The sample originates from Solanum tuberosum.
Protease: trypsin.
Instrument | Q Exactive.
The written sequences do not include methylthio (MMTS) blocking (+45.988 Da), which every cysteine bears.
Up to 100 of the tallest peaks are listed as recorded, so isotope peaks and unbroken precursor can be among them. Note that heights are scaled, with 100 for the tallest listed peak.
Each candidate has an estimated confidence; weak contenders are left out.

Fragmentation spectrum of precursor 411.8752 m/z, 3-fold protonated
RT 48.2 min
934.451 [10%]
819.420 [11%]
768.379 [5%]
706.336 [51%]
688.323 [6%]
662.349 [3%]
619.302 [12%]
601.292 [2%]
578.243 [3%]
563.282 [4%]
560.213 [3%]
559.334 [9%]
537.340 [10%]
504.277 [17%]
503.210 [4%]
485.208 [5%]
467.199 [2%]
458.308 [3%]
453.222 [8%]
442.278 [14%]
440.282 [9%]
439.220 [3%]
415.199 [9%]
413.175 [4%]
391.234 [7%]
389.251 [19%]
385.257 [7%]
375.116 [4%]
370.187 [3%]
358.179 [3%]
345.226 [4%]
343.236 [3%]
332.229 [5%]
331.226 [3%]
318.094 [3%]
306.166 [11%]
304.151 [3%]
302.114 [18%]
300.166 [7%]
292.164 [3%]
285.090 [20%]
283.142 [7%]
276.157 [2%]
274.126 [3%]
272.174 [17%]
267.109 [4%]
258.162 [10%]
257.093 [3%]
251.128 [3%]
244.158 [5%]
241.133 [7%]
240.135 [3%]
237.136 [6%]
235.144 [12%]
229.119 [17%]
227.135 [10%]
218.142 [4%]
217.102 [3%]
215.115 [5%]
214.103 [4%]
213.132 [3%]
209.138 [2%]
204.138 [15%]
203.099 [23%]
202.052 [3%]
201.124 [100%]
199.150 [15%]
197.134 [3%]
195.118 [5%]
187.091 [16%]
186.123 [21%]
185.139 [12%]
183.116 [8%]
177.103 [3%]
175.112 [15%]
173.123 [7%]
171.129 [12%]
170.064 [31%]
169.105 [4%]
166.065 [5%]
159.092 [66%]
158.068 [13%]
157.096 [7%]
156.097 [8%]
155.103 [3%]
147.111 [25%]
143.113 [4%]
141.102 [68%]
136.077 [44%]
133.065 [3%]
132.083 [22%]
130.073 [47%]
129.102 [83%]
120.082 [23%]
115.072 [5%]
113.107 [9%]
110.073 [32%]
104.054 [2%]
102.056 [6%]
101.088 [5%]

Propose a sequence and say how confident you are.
{"IWDISDDGKGK": "very strong"}

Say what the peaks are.
129.102 y1-18 | 159.092 immonium W | 706.336 y7 | 147.111 y1 | 186.123 y2-18 | 389.251 y4 | 272.174 a2 | 504.277 y5 | 204.138 y2 | 619.302 y6 | 819.420 y8 | 934.451 y9 | 415.199 b3 | 300.166 b2 | 688.323 y7-18 | 332.229 y3 | 375.116 internal SDDG | 318.094 internal SDD | 601.292 y6-18

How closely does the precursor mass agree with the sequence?
The calculated value is m/z 411.8752, and the resulting error is 0.0 ppm.

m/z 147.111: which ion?
It is y1 at m/z 147.111: the last residue (K), charge 1+.

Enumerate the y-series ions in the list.
y1, y2, y3, y4, y5, y6, y7, y8 and y9.